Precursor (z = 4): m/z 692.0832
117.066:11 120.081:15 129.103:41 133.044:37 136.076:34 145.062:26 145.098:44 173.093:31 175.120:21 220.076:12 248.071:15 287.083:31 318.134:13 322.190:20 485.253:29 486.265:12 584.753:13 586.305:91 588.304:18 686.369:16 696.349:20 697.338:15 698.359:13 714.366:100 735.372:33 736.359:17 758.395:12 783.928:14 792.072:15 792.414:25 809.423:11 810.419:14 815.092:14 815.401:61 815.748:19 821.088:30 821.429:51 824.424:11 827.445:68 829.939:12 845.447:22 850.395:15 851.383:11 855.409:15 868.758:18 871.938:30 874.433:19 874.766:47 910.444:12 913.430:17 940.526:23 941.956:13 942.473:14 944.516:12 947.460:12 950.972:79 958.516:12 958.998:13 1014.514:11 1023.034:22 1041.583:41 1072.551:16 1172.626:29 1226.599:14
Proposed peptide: GSC(+57.02)STEVEKETQEKMTILQTYFR
Conf.: 0.99
Calculated monoisotopic mass: 2764.3048 Da
Precursor error: -0.4 ppm
Matched intensity: 61%
Bond coverage: 17 of 22
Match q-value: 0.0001
From protein: V-type proton ATPase subunit G 1 (ATP6V1G1, O75348)
Order taken from the database: G1-S2, K9-E10, T11-K14
Fragment ions:
117.066 11 a(2)
120.081 15 immonium F
129.103 41 n/a
133.044 37 immonium C(cam)
136.076 34 immonium Y
145.062 26 b(2)
145.098 44 n/a
173.093 31 n/a
175.120 21 y(1)
220.076 12 int. SC(+57.02)-28
248.071 15 int. SC(+57.02)
287.083 31 b(3)-18
318.134 13 int. STE
322.190 20 y(2)
485.253 29 y(3)
486.265 12 n/a
584.753 13 n/a
586.305 91 y(4)
588.304 18 n/a
686.369 16 n/a
696.349 20 y(5)-18
697.338 15 y(5)-17
698.359 13 n/a
714.366 100 y(5)
735.372 33 n/a
736.359 17 n/a
758.395 12 y(18)^3
783.928 14 n/a
792.072 15 y(19)^3
792.414 25 n/a
809.423 11 y(6)-18
810.419 14 y(6)-17
815.092 14 n/a
815.401 61 b(21)^3
815.748 19 n/a
821.088 30 y(20)^3
821.429 51 y(13)-17^2
824.424 11 n/a
827.445 68 y(6)
829.939 12 y(13)^2
845.447 22 n/a
850.395 15 n/a
851.383 11 n/a
855.409 15 n/a
868.758 18 n/a
871.938 30 n/a
874.433 19 y(21)^3
874.766 47 y(21)^3 13C
910.444 12 n/a
913.430 17 n/a
940.526 23 y(7)
941.956 13 n/a
942.473 14 n/a
944.516 12 n/a
947.460 12 n/a
950.972 79 n/a
958.516 12 y(15)^2
958.998 13 n/a
1014.514 11 y(16)-17^2
1023.034 22 y(16)^2
1041.583 41 y(8)
1072.551 16 y(17)^2
1172.626 29 y(9)
1226.599 14 n/a

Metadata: The sample was prepared from Homo sapiens. Sample conditions: strain: HAP1; material: cells; genotype: ADO knockout, transfected with JUNB-FLAG plasmid; health: chronic myelogenous leukemia derived cell line; treatment: non-targeting control siRNA; dose: 25 nM siRNA; medium: IMDM; extract: JUNB-FLAG immunoprecipitation (Flag-Trap), Arg-C digest. Spectra were recorded on Orbitrap Eclipse using HCD fragmentation.